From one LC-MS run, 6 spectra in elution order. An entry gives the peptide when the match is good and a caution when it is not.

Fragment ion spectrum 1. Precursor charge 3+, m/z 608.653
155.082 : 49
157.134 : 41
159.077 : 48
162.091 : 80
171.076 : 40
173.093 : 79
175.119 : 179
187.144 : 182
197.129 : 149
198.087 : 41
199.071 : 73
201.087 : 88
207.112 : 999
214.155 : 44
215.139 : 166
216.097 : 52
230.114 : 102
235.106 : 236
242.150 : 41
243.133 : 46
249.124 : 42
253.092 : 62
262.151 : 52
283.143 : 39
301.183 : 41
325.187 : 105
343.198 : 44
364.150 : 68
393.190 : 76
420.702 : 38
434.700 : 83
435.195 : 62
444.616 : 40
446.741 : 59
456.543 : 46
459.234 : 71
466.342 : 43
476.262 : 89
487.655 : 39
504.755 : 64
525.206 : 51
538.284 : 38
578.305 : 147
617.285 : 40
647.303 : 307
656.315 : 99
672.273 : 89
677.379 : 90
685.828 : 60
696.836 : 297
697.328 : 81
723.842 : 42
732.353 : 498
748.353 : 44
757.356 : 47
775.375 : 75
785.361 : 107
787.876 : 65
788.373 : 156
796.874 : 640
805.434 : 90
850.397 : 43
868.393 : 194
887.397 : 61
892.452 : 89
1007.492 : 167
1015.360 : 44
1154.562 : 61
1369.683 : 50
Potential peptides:
1) LTQLAGSFNSQVK[Carbamidomethyl]MSR: 75%
Peak assignments:
175.119  y1
187.144  a2
197.129  b2-H2O
215.139  b2
262.151  y2
325.187  b3-H2O
343.198  b3
393.190  y3
446.741  y7++
578.305  y4
677.379  y5
805.434  y6

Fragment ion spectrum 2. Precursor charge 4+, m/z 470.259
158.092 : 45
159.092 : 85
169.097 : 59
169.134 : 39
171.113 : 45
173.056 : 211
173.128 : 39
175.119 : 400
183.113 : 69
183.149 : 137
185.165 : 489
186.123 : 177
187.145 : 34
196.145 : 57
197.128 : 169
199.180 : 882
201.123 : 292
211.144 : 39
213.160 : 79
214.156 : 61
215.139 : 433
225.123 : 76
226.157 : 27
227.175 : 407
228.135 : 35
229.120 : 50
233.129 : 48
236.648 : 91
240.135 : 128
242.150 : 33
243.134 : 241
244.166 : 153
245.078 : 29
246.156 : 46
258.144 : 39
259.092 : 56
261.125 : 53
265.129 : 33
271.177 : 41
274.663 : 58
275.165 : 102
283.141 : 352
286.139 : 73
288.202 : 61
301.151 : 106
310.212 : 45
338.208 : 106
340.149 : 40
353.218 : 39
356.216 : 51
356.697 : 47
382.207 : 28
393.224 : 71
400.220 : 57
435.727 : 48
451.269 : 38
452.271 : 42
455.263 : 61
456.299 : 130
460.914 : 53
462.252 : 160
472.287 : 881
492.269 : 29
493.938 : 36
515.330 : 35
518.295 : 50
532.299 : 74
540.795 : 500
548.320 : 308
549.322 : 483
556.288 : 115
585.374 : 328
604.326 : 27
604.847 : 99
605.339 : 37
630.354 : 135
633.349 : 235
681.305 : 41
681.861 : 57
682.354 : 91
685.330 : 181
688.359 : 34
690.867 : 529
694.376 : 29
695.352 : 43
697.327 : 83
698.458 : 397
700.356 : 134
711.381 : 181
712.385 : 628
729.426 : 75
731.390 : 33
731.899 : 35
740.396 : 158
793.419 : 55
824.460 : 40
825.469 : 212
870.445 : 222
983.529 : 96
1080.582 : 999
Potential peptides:
1) GDIIVNGKPIK[Carboxymethyl]EYFAR: 20%
2) GDIIVNGK[Carboxymethyl]PIKEYFAR: 15%
Peak assignments (top candidate):
158.092  y1-NH3
173.056  b2
175.119  y1
246.156  y2
258.144  a3
286.139  b3
393.224  y3
460.914  y11+++
493.938  y12+++
556.288  y4
605.339  y9++
681.861  y11-H2O++
682.354  y11-NH3++
685.330  y5
690.867  y11++
731.390  y12-H2O++
740.396  y12++

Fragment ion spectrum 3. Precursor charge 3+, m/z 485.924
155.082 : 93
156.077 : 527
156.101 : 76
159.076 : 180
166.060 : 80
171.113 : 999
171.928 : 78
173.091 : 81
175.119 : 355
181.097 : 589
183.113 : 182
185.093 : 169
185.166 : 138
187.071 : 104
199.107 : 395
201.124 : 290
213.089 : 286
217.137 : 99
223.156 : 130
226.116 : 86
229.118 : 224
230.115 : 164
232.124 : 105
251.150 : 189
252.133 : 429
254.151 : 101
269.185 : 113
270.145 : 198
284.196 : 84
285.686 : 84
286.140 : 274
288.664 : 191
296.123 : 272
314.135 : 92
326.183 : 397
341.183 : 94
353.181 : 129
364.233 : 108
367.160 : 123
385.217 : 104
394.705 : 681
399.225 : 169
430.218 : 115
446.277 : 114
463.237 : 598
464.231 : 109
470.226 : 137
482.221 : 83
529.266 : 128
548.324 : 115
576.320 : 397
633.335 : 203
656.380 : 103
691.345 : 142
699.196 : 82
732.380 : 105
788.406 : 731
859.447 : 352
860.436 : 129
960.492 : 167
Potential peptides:
1) LGLDPTAPDIHLGH: 99%
Peak assignments:
155.082  internal TA-H2O
156.077  y1
171.113  b2
173.091  internal TA
181.097  internal PT-H2O
199.107  internal PT
201.124  internal LD-CO
223.156  internal IH-CO
229.118  internal LD
232.124  y4++
251.150  internal IH
252.133  internal PTA-H2O
270.145  internal PTA
284.196  b3
286.140  internal GLD
288.664  y5++
296.123  internal DPT-H2O
314.135  internal DPT
326.183  y3
364.233  internal IHL
394.705  y7++
399.225  b4
430.218  y8++
463.237  y4
482.221  internal PTAPD
529.266  y10++
576.320  y5
633.335  internal PDIHLG
691.345  y6
788.406  y7
859.447  y8
960.492  y9

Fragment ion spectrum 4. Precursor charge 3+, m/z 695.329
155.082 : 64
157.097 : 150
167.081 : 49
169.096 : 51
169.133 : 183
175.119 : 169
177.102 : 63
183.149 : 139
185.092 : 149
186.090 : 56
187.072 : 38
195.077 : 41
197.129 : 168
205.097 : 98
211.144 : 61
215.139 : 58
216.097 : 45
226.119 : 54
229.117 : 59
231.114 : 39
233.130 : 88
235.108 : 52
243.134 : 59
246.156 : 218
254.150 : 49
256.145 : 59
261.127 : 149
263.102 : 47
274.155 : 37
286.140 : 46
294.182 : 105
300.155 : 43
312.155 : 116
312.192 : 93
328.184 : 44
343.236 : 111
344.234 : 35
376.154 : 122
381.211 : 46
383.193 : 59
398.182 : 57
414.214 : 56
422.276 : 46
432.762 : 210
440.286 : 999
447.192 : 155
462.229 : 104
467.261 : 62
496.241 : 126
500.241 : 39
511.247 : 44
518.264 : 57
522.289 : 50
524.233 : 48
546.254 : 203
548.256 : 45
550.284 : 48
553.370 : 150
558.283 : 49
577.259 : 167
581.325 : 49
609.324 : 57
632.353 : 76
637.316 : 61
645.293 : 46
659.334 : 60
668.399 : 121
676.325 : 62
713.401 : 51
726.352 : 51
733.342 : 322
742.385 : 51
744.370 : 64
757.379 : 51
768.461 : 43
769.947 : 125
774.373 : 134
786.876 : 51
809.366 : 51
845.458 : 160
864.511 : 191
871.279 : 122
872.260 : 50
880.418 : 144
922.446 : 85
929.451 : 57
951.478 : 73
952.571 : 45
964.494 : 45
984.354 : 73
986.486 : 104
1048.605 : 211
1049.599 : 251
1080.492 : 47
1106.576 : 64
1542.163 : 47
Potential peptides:
1) GFTNPVGSMLEAFGVDTDAR: 90%
Peak assignments:
175.119  y1
177.102  a2
205.097  b2
246.156  y2
462.229  y4
577.259  y5
676.325  y6
733.342  y7
880.418  y8
986.486  b10-H2O
1080.492  y10

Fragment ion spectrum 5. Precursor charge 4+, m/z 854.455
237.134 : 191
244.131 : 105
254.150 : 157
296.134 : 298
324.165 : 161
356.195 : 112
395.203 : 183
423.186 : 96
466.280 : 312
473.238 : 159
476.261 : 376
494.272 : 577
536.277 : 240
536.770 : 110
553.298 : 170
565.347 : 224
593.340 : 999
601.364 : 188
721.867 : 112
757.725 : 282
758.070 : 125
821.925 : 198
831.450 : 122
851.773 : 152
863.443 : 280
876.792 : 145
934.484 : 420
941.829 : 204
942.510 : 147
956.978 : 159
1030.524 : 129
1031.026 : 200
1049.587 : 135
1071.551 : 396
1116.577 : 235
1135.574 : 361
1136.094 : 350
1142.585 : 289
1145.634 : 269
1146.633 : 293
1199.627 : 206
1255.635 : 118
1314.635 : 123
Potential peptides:
1) VVASHVPVGLGEPLFDKLDADIAHAMMGINAVK: 90%
Peak assignments:
237.134  internal HV
244.131  internal DK
254.150  internal PVG
296.134  internal ASH
324.165  internal SHV
356.195  internal GINA
395.203  internal VASH
466.280  a5
473.238  internal PLFD
476.261  b5-H2O
494.272  b5
536.277  y10++
553.298  internal PVGLGE
565.347  a6
593.340  b6
601.364  y6
863.443  y8
934.484  y9
956.978  y18++
1030.524  y19++
1031.026  y19++ isotope
1071.551  y10
1135.574  y21++
1142.585  y11
1145.634  b12
1146.633  b12 isotope

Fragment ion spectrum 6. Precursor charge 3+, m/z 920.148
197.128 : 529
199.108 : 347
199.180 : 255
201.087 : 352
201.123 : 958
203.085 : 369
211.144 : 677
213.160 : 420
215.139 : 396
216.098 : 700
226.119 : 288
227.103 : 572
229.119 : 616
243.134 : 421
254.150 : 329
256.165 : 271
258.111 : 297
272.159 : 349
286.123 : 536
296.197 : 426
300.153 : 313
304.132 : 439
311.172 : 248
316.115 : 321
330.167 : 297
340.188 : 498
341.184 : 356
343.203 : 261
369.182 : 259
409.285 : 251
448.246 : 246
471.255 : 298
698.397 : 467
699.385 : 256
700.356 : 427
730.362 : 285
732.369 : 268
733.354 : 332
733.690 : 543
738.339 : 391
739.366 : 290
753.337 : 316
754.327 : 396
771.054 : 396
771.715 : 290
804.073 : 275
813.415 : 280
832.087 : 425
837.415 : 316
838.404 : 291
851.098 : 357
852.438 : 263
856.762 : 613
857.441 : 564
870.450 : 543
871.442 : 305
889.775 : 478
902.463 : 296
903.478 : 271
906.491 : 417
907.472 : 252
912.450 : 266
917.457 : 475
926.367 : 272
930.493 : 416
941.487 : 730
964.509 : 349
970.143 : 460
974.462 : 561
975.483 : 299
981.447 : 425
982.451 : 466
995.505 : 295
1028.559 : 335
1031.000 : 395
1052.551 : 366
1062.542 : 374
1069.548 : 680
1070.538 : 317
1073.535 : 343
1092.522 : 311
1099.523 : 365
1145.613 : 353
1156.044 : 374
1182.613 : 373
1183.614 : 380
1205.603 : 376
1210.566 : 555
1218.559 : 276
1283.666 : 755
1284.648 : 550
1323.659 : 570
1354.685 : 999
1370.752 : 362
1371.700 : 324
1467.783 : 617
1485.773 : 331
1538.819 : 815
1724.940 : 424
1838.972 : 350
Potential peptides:
1) MATASGMSAILSVALATLQAGDHLVSSR: 99%
Peak assignments:
203.085  b2
216.098  internal ASG
254.150  internal SAI-H2O
256.165  internal ALA
272.159  internal SAI
286.123  b3-H2O
304.132  b3
341.184  y6-NH3++
448.246  y4
698.397  y6
813.415  y7
852.438  y8-H2O
870.450  y8
941.487  y9
1069.548  y10
1182.613  y11
1183.614  y24-H2O++
1283.666  y12
1354.685  y13
1467.783  y14
1538.819  y15
1724.940  y17

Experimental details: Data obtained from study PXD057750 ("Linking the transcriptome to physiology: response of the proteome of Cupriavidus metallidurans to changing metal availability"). The analysed material came from Cupriavidus metallidurans CH34. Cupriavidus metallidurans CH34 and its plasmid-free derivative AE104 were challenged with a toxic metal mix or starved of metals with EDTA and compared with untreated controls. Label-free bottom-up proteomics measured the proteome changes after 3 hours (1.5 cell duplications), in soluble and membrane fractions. Experimental condition: medium: Tris-buffered mineral salt medium with sodium gluconate. enzyme=trypsin. Recorded with HCD fragmentation (instrument: Orbitrap Exploris 480).